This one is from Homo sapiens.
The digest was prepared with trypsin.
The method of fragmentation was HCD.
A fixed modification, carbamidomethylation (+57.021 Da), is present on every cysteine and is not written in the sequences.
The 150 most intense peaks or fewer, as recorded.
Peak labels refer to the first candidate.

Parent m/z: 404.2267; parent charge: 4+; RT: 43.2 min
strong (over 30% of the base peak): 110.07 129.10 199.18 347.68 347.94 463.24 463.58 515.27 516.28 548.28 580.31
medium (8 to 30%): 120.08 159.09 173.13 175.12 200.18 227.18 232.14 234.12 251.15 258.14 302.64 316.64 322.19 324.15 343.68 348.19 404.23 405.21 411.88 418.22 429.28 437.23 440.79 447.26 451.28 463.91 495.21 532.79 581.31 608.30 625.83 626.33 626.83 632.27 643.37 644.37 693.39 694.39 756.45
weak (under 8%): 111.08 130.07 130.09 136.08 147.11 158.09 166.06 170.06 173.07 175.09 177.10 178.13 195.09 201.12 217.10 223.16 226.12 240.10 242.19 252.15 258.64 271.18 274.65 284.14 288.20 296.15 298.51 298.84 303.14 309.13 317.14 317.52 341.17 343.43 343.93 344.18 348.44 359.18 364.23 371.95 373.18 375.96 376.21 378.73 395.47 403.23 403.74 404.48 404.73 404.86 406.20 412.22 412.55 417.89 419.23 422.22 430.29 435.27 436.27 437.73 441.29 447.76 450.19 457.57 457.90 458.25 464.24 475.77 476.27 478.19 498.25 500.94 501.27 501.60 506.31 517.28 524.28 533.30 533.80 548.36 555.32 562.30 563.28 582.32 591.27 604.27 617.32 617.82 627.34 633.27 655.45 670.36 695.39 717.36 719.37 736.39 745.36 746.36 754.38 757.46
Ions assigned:
| m/z | ion |
|---|---|
| 175.12 | y1 |
| 232.14 | y2 |
| 418.22 | y3 |
| 515.27 | y4 |
| 258.14 | y4^2 |
| 643.37 | y5 |
| 322.19 | y5^2 |
| 756.45 | y6 |
| 378.73 | y6^2 |
| 447.26 | y7^2 |
| 298.51 | y7^3 |
| 475.77 | y8^2 |
| 317.52 | y8^3 |
| 532.79 | y9^2 |
| 625.83 | y10^2 |
| 463.24 | y11^3 |
| 347.68 | y11^4 |
| 500.94 | y12^3 |
| 375.96 | y12^4 |
| 227.18 | b2 |
| 364.23 | b3 |
| 158.09 | y1-NH3 |
| 498.25 | y4-NH3 |
| 524.28 | y9-NH3^2 |
| 617.32 | y10-NH3^2 |
| 199.18 | a2 |
| 195.09 | internal GH |
| 223.16 | internal LH-CO |
| 242.19 | internal LK |
| 251.15 | internal LH |
| 284.14 | internal PW |
| 296.15 | internal HW-CO |
| 309.13 | internal NGH |
| 324.15 | internal HW |
| 422.22 | internal NGHL |
| 437.23 | internal LHW |
| 495.21 | internal HWNG |
| 110.07 | Imm-H |
| 159.09 | Imm-W |
| 111.08 | Imm-H+i |
| 200.18 | a2+i |
| 252.15 | internal LH+i |
| 258.64 | y4^2+i |
| 298.84 | y7^3+i |
| 347.94 | y11^4+i |
| 348.19 | y11^4+2i |
| 348.44 | y11^4+3i |
| 376.21 | y12^4+i |
| 419.23 | y3+i |
| 447.76 | y7^2+i |
| 463.58 | y11^3+i |
| 463.91 | y11^3+2i |
| 464.24 | y11^3+3i |
| 476.27 | y8^2+i |
| 501.27 | y12^3+i |
| 501.60 | y12^3+2i |
| 516.28 | y4+i |
| 517.28 | y4+2i |
| 533.30 | y9^2+i |
| 533.80 | y9^2+2i |
| 617.82 | y10-NH3^2+i |
| 626.33 | y10^2+i |
| 626.83 | y10^2+2i |
| 627.34 | y10^2+3i |
| 644.37 | y5+i |
| 757.46 | y6+i |
Possible peptides:
#1 LLHWNGHLKPWGR, probability 0.99
Mods: none | Chemical formula: C77H112N24O15 | Theoretical neutral mass: 1612.8739 Da | Error: +2.3 ppm | Explained intensity: 59% | Backbone bonds with an ion: 12 of 12 | Protein match: Glycosyltransferase 8 domain-containing protein 1 (GLT8D1, Q68CQ7) | Protein positions: 326-338 | Order not fixed by the main ion series: none